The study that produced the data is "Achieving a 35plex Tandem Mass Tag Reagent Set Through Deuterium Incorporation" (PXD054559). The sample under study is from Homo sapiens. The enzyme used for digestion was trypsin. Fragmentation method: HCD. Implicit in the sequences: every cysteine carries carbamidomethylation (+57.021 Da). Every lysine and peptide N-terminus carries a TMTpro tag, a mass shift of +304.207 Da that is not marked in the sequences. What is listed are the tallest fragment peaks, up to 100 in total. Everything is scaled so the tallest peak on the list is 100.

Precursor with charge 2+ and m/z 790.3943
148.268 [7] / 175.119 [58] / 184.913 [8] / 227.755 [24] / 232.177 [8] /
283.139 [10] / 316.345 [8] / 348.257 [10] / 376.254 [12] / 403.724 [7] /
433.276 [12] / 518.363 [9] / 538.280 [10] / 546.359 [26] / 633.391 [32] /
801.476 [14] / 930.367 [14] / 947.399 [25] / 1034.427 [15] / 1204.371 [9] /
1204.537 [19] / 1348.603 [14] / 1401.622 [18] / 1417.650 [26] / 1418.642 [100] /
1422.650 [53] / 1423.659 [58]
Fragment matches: 175.119 is y1+ +R, 947.399 is y8+, 1034.427 is y9+ +S, 1204.537 is y11+ +GL, 376.254 is b1+ +A, 433.276 is b2+ +G, 546.359 is b3+ +L, 633.391 is b4+ +S, 801.476 is b6+ +PA, 930.367 is y8-NH3+, 348.257 is a1+, 518.363 is a3+, 283.139 is int PAN
Top hit: AGLSPANCQSDR, 99%
Monoisotopic mass: 1578.7745 Da
Precursor error: -0.3 ppm
Backbone bonds with an ion: 6 of 11
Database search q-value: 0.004
Protein: Ribosome biogenesis protein BMS1 homolog (BMS1, Q14692)
Organism: Homo sapiens
Neutral mass: 1578.774 Da